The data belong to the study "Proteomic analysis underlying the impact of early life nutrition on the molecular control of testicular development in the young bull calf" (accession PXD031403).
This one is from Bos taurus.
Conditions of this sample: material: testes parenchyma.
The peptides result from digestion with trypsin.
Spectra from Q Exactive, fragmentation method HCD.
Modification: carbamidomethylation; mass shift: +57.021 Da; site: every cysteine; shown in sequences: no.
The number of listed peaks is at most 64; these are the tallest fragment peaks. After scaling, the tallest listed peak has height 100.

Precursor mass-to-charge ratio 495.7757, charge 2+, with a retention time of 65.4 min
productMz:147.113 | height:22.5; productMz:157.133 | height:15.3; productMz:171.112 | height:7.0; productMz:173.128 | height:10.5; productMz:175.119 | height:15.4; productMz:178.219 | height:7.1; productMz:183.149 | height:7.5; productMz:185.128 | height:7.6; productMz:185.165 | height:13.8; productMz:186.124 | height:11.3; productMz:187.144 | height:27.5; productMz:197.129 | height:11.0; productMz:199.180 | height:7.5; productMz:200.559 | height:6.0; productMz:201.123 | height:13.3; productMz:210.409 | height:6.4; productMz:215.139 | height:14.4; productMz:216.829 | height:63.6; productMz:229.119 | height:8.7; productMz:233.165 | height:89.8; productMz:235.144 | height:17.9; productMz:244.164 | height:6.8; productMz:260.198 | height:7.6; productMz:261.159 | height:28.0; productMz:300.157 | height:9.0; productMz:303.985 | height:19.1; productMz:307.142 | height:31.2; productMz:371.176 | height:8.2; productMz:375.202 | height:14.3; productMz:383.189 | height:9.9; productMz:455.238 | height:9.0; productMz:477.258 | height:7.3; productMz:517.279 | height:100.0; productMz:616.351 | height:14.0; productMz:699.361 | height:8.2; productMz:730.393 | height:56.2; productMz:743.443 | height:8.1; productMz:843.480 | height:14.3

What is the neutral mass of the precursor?
Result 989.537 Da; calc: (m/z − 1.00728) × 2.

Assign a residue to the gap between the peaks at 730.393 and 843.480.
The gap equals 113.087 and corresponds to leucine or isoleucine (L/I), which has a residue mass of 113.084.

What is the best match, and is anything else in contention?
FLNVPLCK
Match confidence: confident, 99%
Other possibilities: none found

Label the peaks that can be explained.
147.113 = y_1; 307.142 = y_2; 517.279 = y_4; 616.351 = y_5; 730.393 = y_6; 843.480 = y_7; 261.159 = b_2; 375.202 = b_3; 233.165 = a_2; 197.129 = internal VP; 371.176 = internal PLC

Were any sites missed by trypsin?
The peptide contains none.

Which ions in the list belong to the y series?
y1, y2, y4, y5, y6 and y7.

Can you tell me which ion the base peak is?
That's y_4 at m/z 517.279, in other words the last 4 residues (PLCK), charge 1+.

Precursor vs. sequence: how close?
Referenced to the computed m/z of 495.7757, the error is 0.0 ppm.